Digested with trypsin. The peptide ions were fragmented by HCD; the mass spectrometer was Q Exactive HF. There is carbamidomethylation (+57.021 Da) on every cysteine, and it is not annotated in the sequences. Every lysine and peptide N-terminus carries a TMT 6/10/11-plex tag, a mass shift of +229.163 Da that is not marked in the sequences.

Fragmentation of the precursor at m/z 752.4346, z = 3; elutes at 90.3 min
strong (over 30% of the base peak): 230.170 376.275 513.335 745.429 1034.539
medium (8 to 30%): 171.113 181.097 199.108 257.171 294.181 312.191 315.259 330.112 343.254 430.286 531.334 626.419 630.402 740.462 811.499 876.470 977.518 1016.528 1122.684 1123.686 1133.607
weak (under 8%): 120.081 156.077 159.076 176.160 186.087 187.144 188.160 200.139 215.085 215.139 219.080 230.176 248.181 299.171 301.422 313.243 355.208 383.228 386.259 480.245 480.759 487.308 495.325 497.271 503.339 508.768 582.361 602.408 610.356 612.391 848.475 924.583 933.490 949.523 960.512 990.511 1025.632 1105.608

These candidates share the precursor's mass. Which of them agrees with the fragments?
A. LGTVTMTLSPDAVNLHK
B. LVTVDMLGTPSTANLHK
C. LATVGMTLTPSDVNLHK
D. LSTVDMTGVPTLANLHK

Answer D: LSTVDMTGVPTLANLHK.

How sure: 99%
Peak assignments: y1 at 376.275, y2 at 513.335, y2^2 at 257.171, y3 at 626.419, y4 at 740.462, y5 at 811.499, y6 at 924.583, y7 at 1025.632, y8 at 1122.684, b1 at 343.254, b2 at 430.286, b3 at 531.334, b4 at 630.402, b5 at 745.429, b6 at 876.470, b7 at 977.518, b8 at 1034.539, b9 at 1133.607, y2-18 at 495.325, b4-18 at 612.391, b8-18 at 1016.528, a1 at 315.259, a3 at 503.339, a4 at 602.408, a6 at 848.475, a7 at 949.523, a9 at 1105.608, internal TG at 159.076, internal PT-28 at 171.113, internal PT-18 at 181.097, internal AN at 186.087, internal TL-28 at 187.144, internal PT at 199.108, internal TL at 215.139, internal PTL-18 at 294.181, internal LAN at 299.171, internal PTL at 312.191, internal PTLA at 383.228, internal PTLAN at 497.271, internal PTLANL at 610.356, cleaved tag at 230.170, y8 isotope at 1123.686